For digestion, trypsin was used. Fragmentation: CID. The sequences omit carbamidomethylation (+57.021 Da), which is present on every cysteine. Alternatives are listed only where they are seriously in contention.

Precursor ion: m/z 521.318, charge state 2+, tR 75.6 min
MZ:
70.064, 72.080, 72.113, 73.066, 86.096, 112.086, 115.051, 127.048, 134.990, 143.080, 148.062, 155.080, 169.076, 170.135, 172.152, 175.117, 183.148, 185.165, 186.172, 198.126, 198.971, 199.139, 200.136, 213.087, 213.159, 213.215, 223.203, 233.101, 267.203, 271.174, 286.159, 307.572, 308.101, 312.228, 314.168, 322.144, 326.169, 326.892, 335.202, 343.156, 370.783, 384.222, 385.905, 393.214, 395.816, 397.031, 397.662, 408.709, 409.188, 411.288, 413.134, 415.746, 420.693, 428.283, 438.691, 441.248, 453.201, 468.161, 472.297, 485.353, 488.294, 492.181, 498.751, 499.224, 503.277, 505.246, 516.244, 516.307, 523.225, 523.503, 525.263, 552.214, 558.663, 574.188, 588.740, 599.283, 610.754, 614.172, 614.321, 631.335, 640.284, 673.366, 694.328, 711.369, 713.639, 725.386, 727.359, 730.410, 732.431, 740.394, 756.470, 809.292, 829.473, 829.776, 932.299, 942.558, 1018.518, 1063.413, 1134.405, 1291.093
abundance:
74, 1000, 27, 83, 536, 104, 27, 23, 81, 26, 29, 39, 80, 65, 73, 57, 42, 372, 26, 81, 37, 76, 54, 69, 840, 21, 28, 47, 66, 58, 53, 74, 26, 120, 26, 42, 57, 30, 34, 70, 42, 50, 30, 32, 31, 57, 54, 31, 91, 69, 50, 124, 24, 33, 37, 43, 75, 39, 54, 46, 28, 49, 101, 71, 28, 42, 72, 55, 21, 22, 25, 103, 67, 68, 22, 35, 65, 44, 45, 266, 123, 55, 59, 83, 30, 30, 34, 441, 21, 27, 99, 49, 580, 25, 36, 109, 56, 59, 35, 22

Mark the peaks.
{"y1+": 175.117, "y4+": 516.307, "y5+": 631.335, "y6+": 730.410, "y7+": 829.473, "y8+": 942.558, "b2+": 213.159, "b3+": 312.228, "b4+": 411.288, "y2-NH3+": 271.174, "y5-NH3+": 614.321, "a2+": 185.165, "internal VVD": 314.168, "imm(V)": 72.080, "imm(L/I)": 86.096, "imm(R-NH3)": 112.086}

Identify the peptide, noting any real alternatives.
VLVVDDLIR (high)

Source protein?
Adenine phosphoribosyltransferase (apt1, I3R1E8), residues 178 to 186.

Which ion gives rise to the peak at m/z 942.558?
The ion y8+ accounts for m/z 942.558: the last 8 residues (LVVDDLIR), charge 1+.

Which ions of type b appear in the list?
b2, b3 and b4.